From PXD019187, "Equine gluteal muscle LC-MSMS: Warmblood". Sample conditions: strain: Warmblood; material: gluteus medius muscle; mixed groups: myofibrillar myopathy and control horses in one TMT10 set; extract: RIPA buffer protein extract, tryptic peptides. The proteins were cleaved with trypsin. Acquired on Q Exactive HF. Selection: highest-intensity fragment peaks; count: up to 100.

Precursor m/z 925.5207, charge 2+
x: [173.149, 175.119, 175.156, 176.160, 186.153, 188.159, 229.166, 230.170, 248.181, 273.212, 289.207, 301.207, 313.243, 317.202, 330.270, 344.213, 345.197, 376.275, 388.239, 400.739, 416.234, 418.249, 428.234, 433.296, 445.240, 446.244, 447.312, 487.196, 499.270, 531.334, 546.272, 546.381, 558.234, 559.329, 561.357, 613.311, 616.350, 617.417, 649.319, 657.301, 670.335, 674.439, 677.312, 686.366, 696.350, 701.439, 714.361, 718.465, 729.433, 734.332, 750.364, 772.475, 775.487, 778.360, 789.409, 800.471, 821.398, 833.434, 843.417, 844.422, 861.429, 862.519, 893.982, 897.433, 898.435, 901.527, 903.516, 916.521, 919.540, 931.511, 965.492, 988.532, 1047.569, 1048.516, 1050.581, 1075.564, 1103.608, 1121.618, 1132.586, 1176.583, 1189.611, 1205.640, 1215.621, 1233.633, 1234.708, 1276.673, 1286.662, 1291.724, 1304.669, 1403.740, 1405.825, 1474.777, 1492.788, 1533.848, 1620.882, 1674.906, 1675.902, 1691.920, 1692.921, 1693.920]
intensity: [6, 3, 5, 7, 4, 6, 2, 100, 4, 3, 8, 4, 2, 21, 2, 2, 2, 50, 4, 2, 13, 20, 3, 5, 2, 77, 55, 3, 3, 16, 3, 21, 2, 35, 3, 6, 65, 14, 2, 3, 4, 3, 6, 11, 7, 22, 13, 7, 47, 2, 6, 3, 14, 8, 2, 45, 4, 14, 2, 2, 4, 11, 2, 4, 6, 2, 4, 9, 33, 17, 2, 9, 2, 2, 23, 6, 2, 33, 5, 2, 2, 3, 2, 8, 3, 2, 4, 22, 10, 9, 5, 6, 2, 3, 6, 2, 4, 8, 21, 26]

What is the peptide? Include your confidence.
[TMT6plex]-SEIGIAMGSGTAVAK[TMT6plex]
Confidence in the match: firm

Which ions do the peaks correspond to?
230.17 = cleaved tag, 289.21 = a1, 317.20 = b1, 376.28 = y1, 418.25 = a2, 428.23 = b2-H2O, 446.24 = b2, 447.31 = y2, 531.33 = a3, 546.38 = y3, 559.33 = b3, 616.35 = b4, 617.42 = y4, 701.44 = y5-NH3, 718.47 = y5, 729.43 = b5, 772.48 = a6, 775.49 = y6, 800.47 = b6, 862.52 = y7, 901.53 = y8-H2O, 903.52 = a7, 916.52 = precursor-H2O 2+, 919.54 = y8, 931.51 = b7, 988.53 = b8, 1047.57 = a9, 1050.58 = y9, 1075.56 = b9, 1103.61 = y10-H2O, 1121.62 = y10, 1132.59 = b10, 1205.64 = a11, 1215.62 = b11-H2O, 1233.63 = b11, 1234.71 = y11, 1276.67 = a12, 1286.66 = b12-H2O, 1291.72 = y12, 1304.67 = b12, 1403.74 = b13, 1474.78 = b14, 1533.85 = y14

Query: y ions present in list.
y1, y2, y3, y4, y5, y6, y7, y8, y9, y10, y11, y12 and y14.

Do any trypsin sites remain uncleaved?
Zero.

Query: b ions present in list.
b1, b2, b3, b4, b5, b6, b7, b8, b9, b10, b11, b12, b13 and b14.

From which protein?
Calcium-transporting ATPase (ATP2A2, Q257U4), residues 713 to 727.